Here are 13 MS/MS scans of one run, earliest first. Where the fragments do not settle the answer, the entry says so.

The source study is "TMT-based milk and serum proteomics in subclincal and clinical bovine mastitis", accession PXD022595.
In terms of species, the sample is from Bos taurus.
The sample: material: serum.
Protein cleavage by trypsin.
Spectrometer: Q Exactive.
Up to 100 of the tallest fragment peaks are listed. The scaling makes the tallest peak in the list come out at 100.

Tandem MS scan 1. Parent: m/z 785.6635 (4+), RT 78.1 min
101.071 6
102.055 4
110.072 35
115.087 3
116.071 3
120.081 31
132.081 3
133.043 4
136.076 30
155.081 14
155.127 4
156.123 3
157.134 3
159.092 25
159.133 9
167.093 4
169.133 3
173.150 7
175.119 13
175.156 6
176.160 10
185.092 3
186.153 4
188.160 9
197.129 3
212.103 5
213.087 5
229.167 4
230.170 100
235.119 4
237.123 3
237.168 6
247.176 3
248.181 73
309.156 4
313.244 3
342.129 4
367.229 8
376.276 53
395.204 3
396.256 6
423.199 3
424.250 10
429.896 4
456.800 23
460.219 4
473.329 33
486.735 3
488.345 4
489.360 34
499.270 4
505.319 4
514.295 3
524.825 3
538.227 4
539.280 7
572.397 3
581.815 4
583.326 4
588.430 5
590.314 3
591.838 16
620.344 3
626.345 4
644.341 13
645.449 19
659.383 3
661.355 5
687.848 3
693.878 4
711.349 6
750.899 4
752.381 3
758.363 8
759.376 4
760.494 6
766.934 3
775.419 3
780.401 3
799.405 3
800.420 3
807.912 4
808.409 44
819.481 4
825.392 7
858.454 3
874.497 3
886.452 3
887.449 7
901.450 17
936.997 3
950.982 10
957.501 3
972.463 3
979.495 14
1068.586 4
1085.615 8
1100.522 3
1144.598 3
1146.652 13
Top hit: (tmt)-HFEDGK(tmt)DVNDWVGPPNNN(deam)GVIK(tmt)
ID confidence: 85%
Not ruled out: (tmt)-HFEDGK(tmt)DVNDWVGPPNN(deam)NGVIK(tmt) 5%; (tmt)-HFEDGK(tmt)DVNDWVGPPN(deam)NNGVIK(tmt) 5%
These differ only in where the modification sits.
Intensity explained: 52%
Identified fragments, assuming the first:
102.055	Imm-E
110.072	Imm-H
120.081	Imm-F
159.092	Imm-W
230.170	cleaved tag
309.156	int. PPN
367.229	b1
376.276	y1
423.199	int. PPNN
429.896	b7(3+)
489.360	y2
514.295	b2
538.227	int. PPNNN(deam)
539.280	b10(3+)
583.326	y9-17(2+)
588.430	y3
591.838	y9(2+)
620.344	y10(2+)
644.341	b7(2+)
645.449	y4
693.878	b8(2+)
750.899	b9(2+)
758.363	b4
799.405	b10-18(2+)
808.409	b10(2+)
901.450	b11(2+)
950.982	b12(2+)
979.495	b13(2+)
1068.586	y8-17
1085.615	y8

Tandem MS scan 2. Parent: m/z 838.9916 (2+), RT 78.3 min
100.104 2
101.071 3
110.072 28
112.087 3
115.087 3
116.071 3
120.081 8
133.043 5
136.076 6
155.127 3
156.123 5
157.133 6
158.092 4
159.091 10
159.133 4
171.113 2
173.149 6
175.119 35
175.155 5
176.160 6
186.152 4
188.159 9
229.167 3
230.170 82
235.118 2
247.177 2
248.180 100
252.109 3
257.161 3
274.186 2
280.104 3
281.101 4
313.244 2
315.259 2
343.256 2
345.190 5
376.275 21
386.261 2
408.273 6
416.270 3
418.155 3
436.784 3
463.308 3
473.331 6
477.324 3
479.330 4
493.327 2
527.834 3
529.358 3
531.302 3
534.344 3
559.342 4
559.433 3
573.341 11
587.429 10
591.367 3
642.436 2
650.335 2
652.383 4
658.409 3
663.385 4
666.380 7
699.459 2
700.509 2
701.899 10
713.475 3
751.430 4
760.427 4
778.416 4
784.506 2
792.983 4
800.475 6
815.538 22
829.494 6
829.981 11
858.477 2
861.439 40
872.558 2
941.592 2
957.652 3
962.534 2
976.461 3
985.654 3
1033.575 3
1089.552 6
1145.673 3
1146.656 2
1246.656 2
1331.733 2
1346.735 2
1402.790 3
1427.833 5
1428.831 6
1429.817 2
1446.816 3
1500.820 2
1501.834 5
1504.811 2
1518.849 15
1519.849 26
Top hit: (tmt)-K(tmt)LDGIC(cam)WAVR via the M+1 peak
ID confidence: 99%
Not ruled out: none found
Intensity explained: 41% | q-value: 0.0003 | Species: Bos taurus
Identified fragments:
112.087	Imm-R-17
133.043	Imm-C(cam)
158.092	y1-17
159.091	Imm-W
175.119	y1
230.170	cleaved tag
257.161	y2-17
274.186	y2
418.155	int. C(cam)WA
493.327	b5(2+)
531.302	y4
559.433	a1
573.341	b6(2+)
587.429	b1
666.380	b7(2+)
700.509	b2
701.899	b8(2+)
751.430	b9(2+)
815.538	b3
829.981	precursor-17(2+)
861.439	y7
872.558	b4
957.652	a5
976.461	y8
985.654	b5
1089.552	y9
1145.673	b6
1402.790	b8

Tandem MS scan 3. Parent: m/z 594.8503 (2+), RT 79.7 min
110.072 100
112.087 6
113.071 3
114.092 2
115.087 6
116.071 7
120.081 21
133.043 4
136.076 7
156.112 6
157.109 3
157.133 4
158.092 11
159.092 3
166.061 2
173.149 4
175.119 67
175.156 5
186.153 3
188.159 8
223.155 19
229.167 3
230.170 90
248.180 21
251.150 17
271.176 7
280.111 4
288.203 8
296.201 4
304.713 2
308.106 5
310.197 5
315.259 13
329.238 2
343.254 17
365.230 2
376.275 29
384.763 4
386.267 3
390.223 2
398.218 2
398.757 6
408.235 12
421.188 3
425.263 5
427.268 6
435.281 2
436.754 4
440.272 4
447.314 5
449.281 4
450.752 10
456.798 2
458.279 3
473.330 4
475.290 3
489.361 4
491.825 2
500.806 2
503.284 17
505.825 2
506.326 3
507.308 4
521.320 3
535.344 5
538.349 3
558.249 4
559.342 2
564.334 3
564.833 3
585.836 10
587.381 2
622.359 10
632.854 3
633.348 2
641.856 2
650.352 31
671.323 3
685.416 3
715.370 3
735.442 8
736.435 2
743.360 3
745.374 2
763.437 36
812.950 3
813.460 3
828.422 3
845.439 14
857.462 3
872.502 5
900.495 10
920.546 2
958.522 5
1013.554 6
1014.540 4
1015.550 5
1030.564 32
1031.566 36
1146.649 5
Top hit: (tmt)-IC(cam)FLHLR via the M+1 peak
ID confidence: 99%
Not ruled out: none found
Intensity explained: 64% | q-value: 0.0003
Identified fragments:
110.072	Imm-H
112.087	Imm-R-17
120.081	Imm-F
133.043	Imm-C(cam)
157.109	y1-18
158.092	y1-17
175.119	y1
223.155	int. LH-28
230.170	cleaved tag
251.150	int. LH
271.176	y2-17
280.111	int. C(cam)F-28
288.203	y2
308.106	int. C(cam)F
315.259	a1
343.254	b1
398.218	int. FLH
408.235	y3-17
421.188	int. C(cam)FL
425.263	y3
450.752	b5(2+)
475.290	a2
503.284	b2
521.320	y4-17
538.349	y4
558.249	int. C(cam)FLH
585.836	precursor-17(2+)
622.359	a3
650.352	b3
685.416	y5
735.442	a4
763.437	b4
828.422	y6-17
845.439	y6
872.502	a5
900.495	b5

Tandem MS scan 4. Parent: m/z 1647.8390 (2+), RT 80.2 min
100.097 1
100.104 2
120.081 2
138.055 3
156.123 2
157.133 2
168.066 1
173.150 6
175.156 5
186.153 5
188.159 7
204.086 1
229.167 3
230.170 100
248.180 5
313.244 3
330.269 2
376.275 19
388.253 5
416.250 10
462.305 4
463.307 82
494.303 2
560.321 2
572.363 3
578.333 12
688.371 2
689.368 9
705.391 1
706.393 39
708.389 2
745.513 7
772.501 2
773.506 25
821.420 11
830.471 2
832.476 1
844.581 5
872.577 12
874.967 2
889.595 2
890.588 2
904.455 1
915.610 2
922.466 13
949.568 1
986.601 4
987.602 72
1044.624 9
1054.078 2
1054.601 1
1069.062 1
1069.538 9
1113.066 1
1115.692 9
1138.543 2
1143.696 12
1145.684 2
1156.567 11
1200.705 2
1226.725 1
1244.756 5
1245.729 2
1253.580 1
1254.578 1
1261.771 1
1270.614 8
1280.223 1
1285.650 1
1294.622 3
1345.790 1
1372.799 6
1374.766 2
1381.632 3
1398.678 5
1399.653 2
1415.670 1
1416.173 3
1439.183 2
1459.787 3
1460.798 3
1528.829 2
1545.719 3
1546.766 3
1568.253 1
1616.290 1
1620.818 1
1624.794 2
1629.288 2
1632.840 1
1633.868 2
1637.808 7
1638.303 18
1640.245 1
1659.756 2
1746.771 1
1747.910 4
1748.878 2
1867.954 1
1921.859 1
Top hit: (tmt)-WK(tmt)VDGVTQSSSNFQNSFTDQDSK(tmt) via the M+2 peak
ID confidence: 60%
Not ruled out: (tmt)-WK(tmt)VDGVTQSSSN(deam)FQNSFTDQDSK(tmt) via the M+1 peak 30%; (tmt)-WK(tmt)VDGVTQSSSNFQ(deam)NSFTDQDSK(tmt) via the M+1 peak 5%
A deamidated peptide is hard to tell from a heavier isotope of the unmodified one.
Identified fragments, assuming the first:
120.081	Imm-F
230.170	cleaved tag
376.275	y1
388.253	a1
416.250	b1
463.307	y2
560.321	y3-18
572.363	int. K(tmt)VD
578.333	y3
689.368	y4-17
706.393	y4
745.513	a2
773.506	b2
821.420	y5
844.581	a3
872.577	b3
904.455	y6-18
922.466	y6
987.602	b4
1044.624	b5
1069.062	b15(2+)
1069.538	y7
1115.692	a6
1138.543	y8-18
1143.696	b6
1156.567	y8
1226.725	b7-18
1244.756	b7
1253.580	y9-17
1254.578	y9-17 M+1
1270.614	y9
1372.799	b8
1381.632	y10-17
1398.678	y10
1415.670	b21(2+)
1416.173	b21(2+) M+1
1545.719	y11
1638.303	precursor-17(2+)

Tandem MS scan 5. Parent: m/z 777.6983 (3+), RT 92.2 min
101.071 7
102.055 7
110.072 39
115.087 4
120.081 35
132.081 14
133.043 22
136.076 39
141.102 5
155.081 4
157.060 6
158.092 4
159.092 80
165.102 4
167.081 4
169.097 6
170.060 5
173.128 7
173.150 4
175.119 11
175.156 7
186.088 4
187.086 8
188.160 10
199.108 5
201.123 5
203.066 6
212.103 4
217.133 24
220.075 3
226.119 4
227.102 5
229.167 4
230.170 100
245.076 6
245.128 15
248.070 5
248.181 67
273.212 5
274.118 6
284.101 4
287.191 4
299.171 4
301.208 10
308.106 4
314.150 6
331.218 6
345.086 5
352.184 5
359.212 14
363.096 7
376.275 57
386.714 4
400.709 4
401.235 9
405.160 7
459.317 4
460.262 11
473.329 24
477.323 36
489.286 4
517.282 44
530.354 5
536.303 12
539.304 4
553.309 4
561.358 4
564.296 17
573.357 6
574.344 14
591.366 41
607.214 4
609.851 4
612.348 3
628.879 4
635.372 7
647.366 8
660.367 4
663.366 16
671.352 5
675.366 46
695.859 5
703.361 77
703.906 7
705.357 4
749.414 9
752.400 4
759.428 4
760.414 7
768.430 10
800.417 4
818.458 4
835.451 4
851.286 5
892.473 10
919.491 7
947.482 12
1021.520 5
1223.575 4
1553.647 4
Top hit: (tmt)-ETGWPFC(cam)SDEDWNTK(tmt) via the M+1 peak
ID confidence: 99%
Not ruled out: none found
Intensity explained: 54% | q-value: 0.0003 | Species: Bos taurus
Identified fragments:
102.055	Imm-E
120.081	Imm-F
133.043	Imm-C(cam)
159.092	Imm-W
230.170	cleaved tag
331.218	a1
345.086	int. C(cam)SD-18
359.212	b1
363.096	int. C(cam)SD
376.275	y1
405.160	int. PFC(cam)
459.317	y2-18
460.262	b2
477.323	y2
489.286	a3
517.282	b3
573.357	y3-18
574.344	y3-17
591.366	y3
607.214	int. PFC(cam)SD
675.366	a4
703.361	b4
759.428	y4-18
760.414	y4-17
800.417	b5
892.473	y5
919.491	a6
947.482	b6
1021.520	y6
1223.575	y8
1553.647	b11

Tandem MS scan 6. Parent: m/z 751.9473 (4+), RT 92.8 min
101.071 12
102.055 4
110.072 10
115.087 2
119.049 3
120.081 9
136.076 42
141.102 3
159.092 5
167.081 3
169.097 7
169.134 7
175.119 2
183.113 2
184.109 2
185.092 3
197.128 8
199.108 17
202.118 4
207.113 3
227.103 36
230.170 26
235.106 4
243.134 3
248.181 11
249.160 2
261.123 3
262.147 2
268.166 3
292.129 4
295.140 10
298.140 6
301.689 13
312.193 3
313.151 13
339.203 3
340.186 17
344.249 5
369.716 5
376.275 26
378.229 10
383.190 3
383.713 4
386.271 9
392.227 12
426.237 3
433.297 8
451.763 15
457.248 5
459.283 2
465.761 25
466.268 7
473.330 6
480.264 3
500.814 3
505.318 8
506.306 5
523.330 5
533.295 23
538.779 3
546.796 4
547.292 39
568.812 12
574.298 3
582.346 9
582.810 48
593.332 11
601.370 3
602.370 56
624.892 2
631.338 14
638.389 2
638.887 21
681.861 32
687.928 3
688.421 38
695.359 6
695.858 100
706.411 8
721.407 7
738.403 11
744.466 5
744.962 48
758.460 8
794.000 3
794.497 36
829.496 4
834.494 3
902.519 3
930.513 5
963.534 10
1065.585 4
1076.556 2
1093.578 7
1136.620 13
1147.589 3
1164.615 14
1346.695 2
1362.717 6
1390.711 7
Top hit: (tmt)-TSK(tmt)PQYLVLVPSQLYAGVPEK(tmt)
ID confidence: 99%
Not ruled out: none found
Intensity explained: 35% | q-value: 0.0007 | Species: Bos taurus
Identified fragments:
101.071	Imm-Q
102.055	Imm-E
136.076	Imm-Y
230.170	cleaved tag
292.129	int. YAG
295.140	int. PSQ-18
301.689	y3(2+)
313.151	int. PSQ
376.275	y1
383.190	int. GVPE
426.237	int. PSQL
500.814	b5(2+)
505.318	y2
582.346	b6(2+)
602.370	y3
638.887	b7(2+)
688.421	b8(2+)
744.962	b9(2+)
758.460	y5
794.497	b10(2+)
829.496	y6

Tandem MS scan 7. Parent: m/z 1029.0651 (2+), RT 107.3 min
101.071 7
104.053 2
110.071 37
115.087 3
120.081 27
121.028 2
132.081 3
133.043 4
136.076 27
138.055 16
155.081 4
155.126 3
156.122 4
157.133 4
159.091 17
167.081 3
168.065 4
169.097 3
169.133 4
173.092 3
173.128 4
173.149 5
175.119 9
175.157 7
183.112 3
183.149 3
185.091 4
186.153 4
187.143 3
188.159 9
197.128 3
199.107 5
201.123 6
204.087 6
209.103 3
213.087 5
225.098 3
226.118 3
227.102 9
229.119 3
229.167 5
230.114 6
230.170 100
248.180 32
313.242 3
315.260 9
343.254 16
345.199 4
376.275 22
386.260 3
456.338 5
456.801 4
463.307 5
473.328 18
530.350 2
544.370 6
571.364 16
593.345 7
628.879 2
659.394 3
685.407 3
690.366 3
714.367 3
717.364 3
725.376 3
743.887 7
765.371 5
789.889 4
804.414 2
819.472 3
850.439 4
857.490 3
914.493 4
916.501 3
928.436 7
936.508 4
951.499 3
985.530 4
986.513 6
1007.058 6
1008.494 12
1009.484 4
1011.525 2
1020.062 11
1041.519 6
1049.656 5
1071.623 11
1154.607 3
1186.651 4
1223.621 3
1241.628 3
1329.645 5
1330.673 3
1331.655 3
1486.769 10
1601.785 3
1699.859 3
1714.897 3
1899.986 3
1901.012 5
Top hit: no confident match

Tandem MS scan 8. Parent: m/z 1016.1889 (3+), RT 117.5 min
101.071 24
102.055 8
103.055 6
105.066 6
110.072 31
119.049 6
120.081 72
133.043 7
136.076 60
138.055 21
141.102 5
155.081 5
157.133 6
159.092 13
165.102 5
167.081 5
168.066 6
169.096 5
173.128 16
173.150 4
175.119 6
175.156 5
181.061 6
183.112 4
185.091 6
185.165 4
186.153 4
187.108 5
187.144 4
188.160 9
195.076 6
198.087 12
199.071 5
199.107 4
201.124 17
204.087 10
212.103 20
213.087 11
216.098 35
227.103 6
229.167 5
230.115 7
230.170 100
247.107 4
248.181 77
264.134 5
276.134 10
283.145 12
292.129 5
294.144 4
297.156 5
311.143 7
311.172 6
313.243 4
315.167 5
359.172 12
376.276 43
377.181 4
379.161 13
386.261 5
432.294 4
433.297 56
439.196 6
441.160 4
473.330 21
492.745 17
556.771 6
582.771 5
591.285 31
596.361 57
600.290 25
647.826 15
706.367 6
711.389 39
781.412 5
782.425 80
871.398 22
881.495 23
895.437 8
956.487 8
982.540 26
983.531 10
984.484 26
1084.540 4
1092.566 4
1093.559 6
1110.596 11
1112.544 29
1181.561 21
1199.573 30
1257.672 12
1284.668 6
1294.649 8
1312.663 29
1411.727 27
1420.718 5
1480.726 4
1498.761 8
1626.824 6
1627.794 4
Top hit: (tmt)-QAEESN(-nh3)LQSLVSQYFQTVADYGK(tmt)
ID confidence: 50%
Not ruled out: (tmt)-Q(-nh3)AEESNLQSLVSQYFQTVADYGK(tmt) 20%; other 30%
These differ only in where the modification sits.
Identified fragments, assuming the first:
101.071	Imm-Q
102.055	Imm-E
120.081	Imm-F
136.076	Imm-Y
169.096	int. VS-18
173.128	int. SL-28
183.112	int. SL-18
187.108	int. VS
198.087	int. QS-18
201.124	int. SL
212.103	int. QT-18
216.098	int. QS
230.115	int. QT
230.170	cleaved tag
264.134	int. QY-28
276.134	int. FQ
292.129	int. QY
297.156	int. VSQ-18
315.167	int. VSQ
359.172	int. FQT-18
376.276	y1
377.181	int. FQT
379.161	int. SQY
433.297	y2
439.196	int. QYF
596.361	y3
711.389	y4
782.425	y5
871.398	b6
881.495	y6
956.487	a7
982.540	y7
984.484	b7
1110.596	y8
1112.544	b8
1181.561	b9-18
1199.573	b9
1257.672	y9
1284.668	a10
1294.649	b10-18
1312.663	b10
1411.727	b11
1498.761	b12
1626.824	b13

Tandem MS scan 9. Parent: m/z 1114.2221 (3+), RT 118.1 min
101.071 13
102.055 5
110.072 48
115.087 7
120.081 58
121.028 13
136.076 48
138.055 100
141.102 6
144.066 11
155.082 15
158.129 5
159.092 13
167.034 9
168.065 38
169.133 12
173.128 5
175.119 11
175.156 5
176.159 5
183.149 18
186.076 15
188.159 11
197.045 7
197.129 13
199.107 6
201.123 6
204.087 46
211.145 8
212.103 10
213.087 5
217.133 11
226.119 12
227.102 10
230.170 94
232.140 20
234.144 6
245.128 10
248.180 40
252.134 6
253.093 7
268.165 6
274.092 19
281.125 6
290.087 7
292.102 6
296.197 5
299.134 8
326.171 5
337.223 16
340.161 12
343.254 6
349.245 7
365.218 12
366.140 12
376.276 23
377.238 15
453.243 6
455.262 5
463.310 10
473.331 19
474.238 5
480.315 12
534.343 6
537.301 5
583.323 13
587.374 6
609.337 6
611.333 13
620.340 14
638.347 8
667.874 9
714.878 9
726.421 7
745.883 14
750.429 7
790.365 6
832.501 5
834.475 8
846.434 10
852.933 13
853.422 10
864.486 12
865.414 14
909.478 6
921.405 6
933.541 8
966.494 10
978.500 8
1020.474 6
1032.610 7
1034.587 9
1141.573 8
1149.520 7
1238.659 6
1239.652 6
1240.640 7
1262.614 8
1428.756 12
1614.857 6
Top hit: (tmt)-FPLYNLGFGHDVDLNFLEVMSLENN(deam)GR
ID confidence: 95%
Not ruled out: none found
Intensity explained: 32% | Species: Bos taurus
Identified fragments:
102.055	Imm-E
110.072	Imm-H
120.081	Imm-F
136.076	Imm-Y
175.119	y1
230.170	cleaved tag
232.140	y2
349.245	a1
377.238	b1
587.374	b3
745.883	b11(2+)
750.429	b4
790.365	y7
852.933	b13(2+)
864.486	b5
909.478	b14(2+)
921.405	y8
966.494	b15(2+)
1020.474	y9
1034.587	b7
1149.520	y10
1238.659	b9
1239.652	b9 M+1
1262.614	y11

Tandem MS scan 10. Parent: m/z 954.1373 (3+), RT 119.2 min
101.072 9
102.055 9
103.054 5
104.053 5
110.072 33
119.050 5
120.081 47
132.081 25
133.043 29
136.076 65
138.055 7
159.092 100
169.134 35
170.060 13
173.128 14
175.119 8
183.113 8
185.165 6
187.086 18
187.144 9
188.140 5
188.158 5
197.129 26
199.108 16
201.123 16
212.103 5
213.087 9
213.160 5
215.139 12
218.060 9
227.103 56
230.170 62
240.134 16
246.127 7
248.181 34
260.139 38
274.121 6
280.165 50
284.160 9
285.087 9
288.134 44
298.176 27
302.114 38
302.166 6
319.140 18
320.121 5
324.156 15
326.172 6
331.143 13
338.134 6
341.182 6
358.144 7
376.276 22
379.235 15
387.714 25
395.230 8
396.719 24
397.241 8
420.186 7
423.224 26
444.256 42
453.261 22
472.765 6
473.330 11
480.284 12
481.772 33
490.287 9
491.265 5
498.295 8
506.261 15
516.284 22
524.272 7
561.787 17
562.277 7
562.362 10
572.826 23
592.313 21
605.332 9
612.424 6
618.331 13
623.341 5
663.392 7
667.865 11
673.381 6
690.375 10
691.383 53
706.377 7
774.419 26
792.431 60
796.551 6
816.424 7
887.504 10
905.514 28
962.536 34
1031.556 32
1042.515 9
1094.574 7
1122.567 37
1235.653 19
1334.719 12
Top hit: (tmt)-SSSTVTLGC(cam)LVSSYM(ox)PEPVTVTWN
ID confidence: 98%
Not ruled out: none found
Intensity explained: 45% | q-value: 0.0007
Identified fragments:
102.055	Imm-E
104.053	Imm-M
133.043	Imm-C(cam)
136.076	Imm-Y
159.092	Imm-W
230.170	cleaved tag
280.165	int. PVT-18
298.176	int. PVT
302.114	y2-17
319.140	y2
324.156	int. PEP
326.172	int. EPV
331.143	int. LGC(cam)
338.134	int. SSY
397.241	int. PVTV
420.186	y3
423.224	int. PEPV
491.265	b3
498.295	int. PVTVT
524.272	int. PEPVT
592.313	b4
623.341	int. PEPVTV
663.392	a5
691.383	b5
774.419	b6-18
792.431	b6
816.424	y7
887.504	b7-18
905.514	b7
962.536	b8
1042.515	y9
1094.574	a9
1122.567	b9
1235.653	b10
1334.719	b11

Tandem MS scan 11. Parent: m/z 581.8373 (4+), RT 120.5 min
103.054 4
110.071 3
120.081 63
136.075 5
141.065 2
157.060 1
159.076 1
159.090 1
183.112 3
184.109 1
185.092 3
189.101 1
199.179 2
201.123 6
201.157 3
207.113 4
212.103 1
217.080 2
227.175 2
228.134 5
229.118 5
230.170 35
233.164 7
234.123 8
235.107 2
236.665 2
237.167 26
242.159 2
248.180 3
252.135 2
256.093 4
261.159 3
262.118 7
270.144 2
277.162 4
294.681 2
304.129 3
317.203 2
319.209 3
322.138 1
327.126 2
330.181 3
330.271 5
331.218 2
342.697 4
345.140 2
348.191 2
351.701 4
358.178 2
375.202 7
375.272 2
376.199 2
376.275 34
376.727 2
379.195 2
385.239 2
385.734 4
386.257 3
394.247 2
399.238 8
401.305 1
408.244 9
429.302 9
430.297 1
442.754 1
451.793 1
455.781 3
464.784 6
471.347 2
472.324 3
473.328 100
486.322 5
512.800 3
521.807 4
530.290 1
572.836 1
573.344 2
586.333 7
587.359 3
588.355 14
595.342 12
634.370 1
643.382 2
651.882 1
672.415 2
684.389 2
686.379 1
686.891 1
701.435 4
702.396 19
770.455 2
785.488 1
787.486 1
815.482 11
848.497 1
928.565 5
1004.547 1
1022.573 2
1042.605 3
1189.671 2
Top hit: K(tmt)AGTDLLNFLSSFIDPK(tmt)
ID confidence: 95%
Not ruled out: none found
Intensity explained: 83% | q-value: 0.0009 | Species: Bos taurus
Identified fragments:
120.081	Imm-F
141.065	int. GT-18
159.076	int. GT
183.112	int. LS-18
199.179	int. LL-28
201.123	int. LS
207.113	int. SF-28
217.080	int. TD
227.175	int. LL
228.134	int. LN
229.118	int. DL
230.170	cleaved tag
233.164	int. FL-28
234.123	int. NF-28
235.107	int. SF
237.167	y2(2+)
261.159	int. FL
262.118	int. NF
294.681	y3(2+)
304.129	int. SSF-18
322.138	int. SSF
330.181	int. FLS-18
330.271	a1
342.697	b5-18(2+)
345.140	int. AGTD
348.191	int. FLS
351.701	b5(2+)
375.202	int. LNF
376.275	y1
399.238	b6-18(2+)
401.305	a2
408.244	b6(2+)
429.302	b2
455.781	b7-18(2+)
464.784	b7(2+)
473.328	y2
486.322	b3
512.800	b8-18(2+)
521.807	b8(2+)
586.333	b9-18(2+)
588.355	y3
595.342	b9(2+)
651.882	b10(2+)
684.389	b5-18
686.891	b11-17(2+)
701.435	y4
702.396	b5
787.486	a6
815.482	b6
848.497	y5
928.565	b7
1022.573	y7
1042.605	b8
1189.671	b9

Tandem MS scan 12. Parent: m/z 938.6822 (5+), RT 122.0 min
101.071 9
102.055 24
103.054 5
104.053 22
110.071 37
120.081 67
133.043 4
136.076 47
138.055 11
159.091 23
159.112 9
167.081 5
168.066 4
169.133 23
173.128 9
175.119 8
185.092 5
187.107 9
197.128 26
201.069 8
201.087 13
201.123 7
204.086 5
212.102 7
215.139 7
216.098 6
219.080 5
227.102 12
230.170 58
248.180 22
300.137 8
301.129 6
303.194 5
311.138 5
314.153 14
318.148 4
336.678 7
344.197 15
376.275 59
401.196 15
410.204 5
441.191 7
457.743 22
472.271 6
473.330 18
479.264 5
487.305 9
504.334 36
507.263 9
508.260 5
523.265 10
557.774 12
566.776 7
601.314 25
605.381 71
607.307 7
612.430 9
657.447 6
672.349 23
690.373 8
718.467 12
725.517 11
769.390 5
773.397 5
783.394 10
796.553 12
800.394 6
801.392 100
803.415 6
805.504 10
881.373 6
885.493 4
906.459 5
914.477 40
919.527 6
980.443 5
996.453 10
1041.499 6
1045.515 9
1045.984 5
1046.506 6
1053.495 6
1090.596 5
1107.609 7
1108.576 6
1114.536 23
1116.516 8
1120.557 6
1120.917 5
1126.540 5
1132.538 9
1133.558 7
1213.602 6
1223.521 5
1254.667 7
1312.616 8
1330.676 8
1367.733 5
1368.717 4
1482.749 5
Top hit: (tmt)-GNAEAELMSVVPVFYVYHYLEAGHNWDIFSTNSLTQK(tmt) via the M+1 peak
ID confidence: 85%
Not ruled out: (tmt)-GNAEAELMSVVPVFYVYHYLEAGHN(deam)WDIFSTNSLTQK(tmt) 5%
A deamidated peptide is hard to tell from a heavier isotope of the unmodified one.
Intensity explained: 69% | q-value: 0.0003 | Species: Bos taurus
Identified fragments, assuming the first:
101.071	Imm-Q
102.055	Imm-E
104.053	Imm-M
110.071	Imm-H
120.081	Imm-F
136.076	Imm-Y
159.091	Imm-W
159.112	int. SV-28
169.133	int. VP-28
173.128	int. SL-28
187.107	int. SV
197.128	int. VP
201.069	int. MS-18
201.087	int. AE
201.123	int. SL
215.139	int. LT
216.098	int. TN
219.080	int. MS
230.170	cleaved tag
300.137	int. MSV-18
301.129	int. YH
303.194	y3(2+)
311.138	int. FY
318.148	int. MSV
344.197	int. PVF
376.275	y1
410.204	int. VFY
472.271	b3
487.305	y2-17
504.334	y2
601.314	b4
605.381	y3
672.349	b5
718.467	y4
769.390	int. PVFYVY
773.397	a6
801.392	b6
805.504	y5
914.477	b7
1045.515	b8
1090.596	y8-17
1107.609	y8
1114.536	b9-18
1132.538	b9
1213.602	b10-18
1330.676	b11

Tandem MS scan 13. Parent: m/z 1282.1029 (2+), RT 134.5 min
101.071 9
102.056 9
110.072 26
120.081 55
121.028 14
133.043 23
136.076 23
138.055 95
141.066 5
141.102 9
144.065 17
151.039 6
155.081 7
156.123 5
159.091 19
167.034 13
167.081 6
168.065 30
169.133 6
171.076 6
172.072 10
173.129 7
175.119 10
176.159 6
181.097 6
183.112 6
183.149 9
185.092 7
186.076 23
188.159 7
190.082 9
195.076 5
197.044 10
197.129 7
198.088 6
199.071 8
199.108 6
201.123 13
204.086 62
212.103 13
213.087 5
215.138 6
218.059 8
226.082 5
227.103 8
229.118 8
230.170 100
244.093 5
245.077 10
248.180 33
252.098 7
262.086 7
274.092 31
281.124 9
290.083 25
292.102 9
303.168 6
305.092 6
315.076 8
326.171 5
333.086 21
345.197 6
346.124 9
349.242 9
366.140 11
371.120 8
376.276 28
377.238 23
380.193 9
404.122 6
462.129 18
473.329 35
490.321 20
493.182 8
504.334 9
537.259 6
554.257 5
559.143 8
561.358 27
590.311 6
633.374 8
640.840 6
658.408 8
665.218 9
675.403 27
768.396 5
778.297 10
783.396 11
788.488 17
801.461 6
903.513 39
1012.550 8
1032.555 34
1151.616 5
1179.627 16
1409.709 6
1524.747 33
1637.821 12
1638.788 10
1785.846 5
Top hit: (tmt)-FLANLDEFTEDIFLN(deam)GC(cam)ENA via the M+1 peak
ID confidence: 75%
Not ruled out: (tmt)-FLANLDEFTEDIFLNGC(cam)EN(deam)A via the M+1 peak 15%
Species: Bos taurus
Identified fragments, assuming the first:
102.056	Imm-E
120.081	Imm-F
133.043	Imm-C(cam)
230.170	cleaved tag
333.086	int. N(deam)GC(cam)
346.124	int. TED
349.242	a1
377.238	b1
404.122	int. C(cam)EN
462.129	int. N(deam)GC(cam)E
490.321	b2
561.358	b3
665.218	y6
675.403	b4
778.297	y7
788.488	b5
903.513	b6
1032.555	b7
1179.627	b8
1409.709	b10
1524.747	b11
1637.821	b12